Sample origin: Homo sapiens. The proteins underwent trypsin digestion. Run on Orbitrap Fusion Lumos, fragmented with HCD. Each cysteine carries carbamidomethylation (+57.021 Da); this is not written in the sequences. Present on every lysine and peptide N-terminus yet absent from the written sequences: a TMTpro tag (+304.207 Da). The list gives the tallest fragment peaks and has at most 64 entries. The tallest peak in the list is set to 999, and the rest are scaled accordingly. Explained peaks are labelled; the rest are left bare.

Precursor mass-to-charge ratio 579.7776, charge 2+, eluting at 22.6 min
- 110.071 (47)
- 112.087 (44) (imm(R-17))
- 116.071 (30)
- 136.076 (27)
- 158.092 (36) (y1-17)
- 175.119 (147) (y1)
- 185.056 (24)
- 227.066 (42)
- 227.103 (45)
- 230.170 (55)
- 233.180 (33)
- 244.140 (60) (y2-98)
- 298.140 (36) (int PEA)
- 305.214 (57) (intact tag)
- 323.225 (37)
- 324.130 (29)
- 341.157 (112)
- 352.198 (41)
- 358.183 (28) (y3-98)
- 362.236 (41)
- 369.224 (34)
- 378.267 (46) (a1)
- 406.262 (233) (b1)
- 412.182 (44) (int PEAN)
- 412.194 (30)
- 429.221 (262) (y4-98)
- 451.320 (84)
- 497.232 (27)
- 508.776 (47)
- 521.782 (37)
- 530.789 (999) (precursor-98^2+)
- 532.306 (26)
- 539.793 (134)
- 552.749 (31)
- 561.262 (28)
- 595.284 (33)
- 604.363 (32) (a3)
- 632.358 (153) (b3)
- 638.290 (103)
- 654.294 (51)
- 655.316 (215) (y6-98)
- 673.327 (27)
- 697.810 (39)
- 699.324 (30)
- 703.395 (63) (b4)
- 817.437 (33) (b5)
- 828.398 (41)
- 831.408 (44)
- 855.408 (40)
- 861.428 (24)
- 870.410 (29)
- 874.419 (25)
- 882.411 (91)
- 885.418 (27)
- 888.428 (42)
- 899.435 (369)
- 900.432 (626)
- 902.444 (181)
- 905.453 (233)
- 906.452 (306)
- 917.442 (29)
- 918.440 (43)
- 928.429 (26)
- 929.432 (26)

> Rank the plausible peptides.
TPEANS[Phospho]R
ID confidence: 99%

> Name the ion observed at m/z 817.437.
m/z: 817.437 | Ion: b5 | Description: the first 5 residues (TPEAN), charge 1+

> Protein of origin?
Kinesin-like protein KIF1B (KIF1B, O60333), residues 1650 to 1656.

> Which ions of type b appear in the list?
b1, b3, b4 and b5.

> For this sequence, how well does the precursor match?
Compared with the calculated m/z (579.7774), the error amounts to +0.3 ppm.